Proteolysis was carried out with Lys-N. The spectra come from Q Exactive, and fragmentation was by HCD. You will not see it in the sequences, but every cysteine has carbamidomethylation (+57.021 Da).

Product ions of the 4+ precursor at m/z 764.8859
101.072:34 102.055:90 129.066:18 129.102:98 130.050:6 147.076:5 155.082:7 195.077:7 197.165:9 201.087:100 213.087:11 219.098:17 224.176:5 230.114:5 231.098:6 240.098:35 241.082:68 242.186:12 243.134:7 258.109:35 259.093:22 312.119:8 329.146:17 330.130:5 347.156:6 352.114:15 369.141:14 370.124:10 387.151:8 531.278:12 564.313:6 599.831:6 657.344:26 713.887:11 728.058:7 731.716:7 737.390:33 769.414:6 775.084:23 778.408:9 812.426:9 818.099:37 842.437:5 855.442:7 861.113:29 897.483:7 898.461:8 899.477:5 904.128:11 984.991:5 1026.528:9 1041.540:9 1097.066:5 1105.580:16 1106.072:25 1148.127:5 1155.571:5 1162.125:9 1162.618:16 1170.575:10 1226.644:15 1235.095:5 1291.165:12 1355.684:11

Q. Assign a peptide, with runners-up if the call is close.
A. KLSSDVRNLNADLEQLREQLEEEQEA
Assignment confidence: 0.99

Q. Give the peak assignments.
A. immonium Q (101.07), immonium E (102.06), y(2)-H2O (201.09), y(2) (219.10), b(2)-H2O (224.18), internal-EQ-CO (230.11), internal-EE-CO (231.10), internal-EQ-H2O (240.10), internal-EE-H2O (241.08), b(2) (242.19), internal-LE (243.13), internal-EQ (258.11), internal-EE (259.09), y(3)-H2O (329.15), y(3)-NH3 (330.13), y(3) (347.16), internal-EEQ-H2O (369.14), internal-EEQ (387.15), b(5) (531.28), b(10)(2+) (564.31), b(11)(2+) (599.83), b(12)(2+) (657.34), b(13)(2+) (713.89), b(19)(3+) (737.39), b(7)-NH3 (769.41), b(20)(3+) (775.08), b(14)(2+) (778.41), b(21)(3+) (818.10), b(15)(2+) (842.44), b(22)(3+) (861.11), b(23)(3+) (904.13), b(19)-NH3(2+) (1097.07), b(19)(2+) (1105.58), b(20)(2+) (1162.13), b(20)(2+) 13C (1162.62), b(21)(2+) (1226.64), b(22)(2+) (1291.17), b(23)(2+) (1355.68)